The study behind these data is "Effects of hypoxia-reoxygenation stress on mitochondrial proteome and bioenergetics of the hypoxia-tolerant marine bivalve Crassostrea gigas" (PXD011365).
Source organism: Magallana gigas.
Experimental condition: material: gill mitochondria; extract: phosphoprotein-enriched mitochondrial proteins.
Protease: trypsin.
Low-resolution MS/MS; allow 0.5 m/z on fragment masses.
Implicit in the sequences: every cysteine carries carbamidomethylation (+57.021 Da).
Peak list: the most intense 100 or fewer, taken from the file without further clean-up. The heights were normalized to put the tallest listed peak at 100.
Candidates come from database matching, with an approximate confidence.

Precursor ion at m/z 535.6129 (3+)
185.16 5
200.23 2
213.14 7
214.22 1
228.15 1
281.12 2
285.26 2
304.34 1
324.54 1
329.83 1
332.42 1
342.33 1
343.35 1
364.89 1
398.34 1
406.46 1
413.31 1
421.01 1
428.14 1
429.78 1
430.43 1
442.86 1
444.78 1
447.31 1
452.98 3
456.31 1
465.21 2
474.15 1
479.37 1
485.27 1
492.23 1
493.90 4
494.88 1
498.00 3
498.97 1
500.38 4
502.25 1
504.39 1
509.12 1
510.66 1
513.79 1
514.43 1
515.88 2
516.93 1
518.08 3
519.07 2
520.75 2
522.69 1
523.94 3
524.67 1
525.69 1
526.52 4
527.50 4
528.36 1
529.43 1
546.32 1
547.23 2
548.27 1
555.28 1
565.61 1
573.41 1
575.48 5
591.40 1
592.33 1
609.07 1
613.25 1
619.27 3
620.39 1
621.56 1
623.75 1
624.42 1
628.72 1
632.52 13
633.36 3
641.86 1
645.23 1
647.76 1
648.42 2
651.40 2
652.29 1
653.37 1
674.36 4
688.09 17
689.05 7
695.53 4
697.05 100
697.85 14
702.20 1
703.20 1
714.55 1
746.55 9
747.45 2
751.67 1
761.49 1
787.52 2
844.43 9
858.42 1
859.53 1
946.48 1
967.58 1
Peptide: LVENYKPLTNEER
Estimated probability: 99%
Elemental formula: C70H113N19O24
Theoretical neutral mass: 1603.8206 Da
Matched intensity: 58%
Cleavages seen: 6 of 12
Taxon: Magallana gigas
Neutral mass: 1603.817 Da
Explained peaks:
a2 185.16
b2 213.14
y11^3 465.21
y8^2 493.90
y12^3 498.00
y9^2 575.48
b5 619.27
b5 iso1 620.39
y10^2 632.52
y11-18^2 688.09
y11^2 697.05
y12^2 746.55
b7 844.43